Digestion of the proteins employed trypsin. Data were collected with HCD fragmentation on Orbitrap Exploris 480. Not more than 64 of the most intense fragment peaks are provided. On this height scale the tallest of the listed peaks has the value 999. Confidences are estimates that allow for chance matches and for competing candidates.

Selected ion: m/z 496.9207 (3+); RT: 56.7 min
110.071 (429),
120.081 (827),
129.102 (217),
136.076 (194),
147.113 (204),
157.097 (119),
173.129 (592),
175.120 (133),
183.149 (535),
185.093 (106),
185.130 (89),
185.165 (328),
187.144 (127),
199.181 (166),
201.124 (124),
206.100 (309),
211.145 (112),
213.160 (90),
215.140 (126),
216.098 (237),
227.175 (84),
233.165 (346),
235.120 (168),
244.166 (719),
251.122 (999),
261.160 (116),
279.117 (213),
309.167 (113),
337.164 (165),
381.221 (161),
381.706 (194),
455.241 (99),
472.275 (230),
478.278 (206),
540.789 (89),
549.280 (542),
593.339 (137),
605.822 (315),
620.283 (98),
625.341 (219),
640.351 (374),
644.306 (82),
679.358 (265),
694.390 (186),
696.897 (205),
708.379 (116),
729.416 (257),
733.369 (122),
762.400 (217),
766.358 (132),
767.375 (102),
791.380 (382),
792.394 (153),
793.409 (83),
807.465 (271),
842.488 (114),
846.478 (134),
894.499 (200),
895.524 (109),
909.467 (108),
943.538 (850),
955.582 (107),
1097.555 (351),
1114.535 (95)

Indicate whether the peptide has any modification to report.
None to report.

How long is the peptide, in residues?
It has 12 residues.

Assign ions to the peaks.
| m/z | ion |
|---|---|
| 147.113 | y(1) +K |
| 244.166 | y(2) +P |
| 381.221 | y(3) +H |
| 478.278 | y(4) +P |
| 625.341 | y(5) +F |
| 762.400 | y(6) +H |
| 381.706 | y(6)++ |
| 909.467 | y(7) +F |
| 455.241 | y(7)++ |
| 1097.555 | y(9) +ST |
| 549.280 | y(9)++ |
| 605.822 | y(10)++ +I |
| 679.358 | y(11)++ +F |
| 279.117 | b(2) +MF |
| 129.102 | y(1)-H2O |
| 251.122 | a(2) |
| 110.071 | H immonium |
| 120.081 | F immonium |

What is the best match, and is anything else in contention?
MFISTFHFPHPK
Match probability: 0.99
Competing matches: n/a

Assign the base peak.
At m/z 251.122 the ion is a(2), which denotes the first 2 residues (MF), charge 1+, minus CO.

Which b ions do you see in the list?
b2.

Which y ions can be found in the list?
y1, y2, y3, y4, y5, y6, y7, y9, y10 and y11.

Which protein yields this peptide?
Torsin-3A (Tor3a, Q9ER38), residues 184 to 195.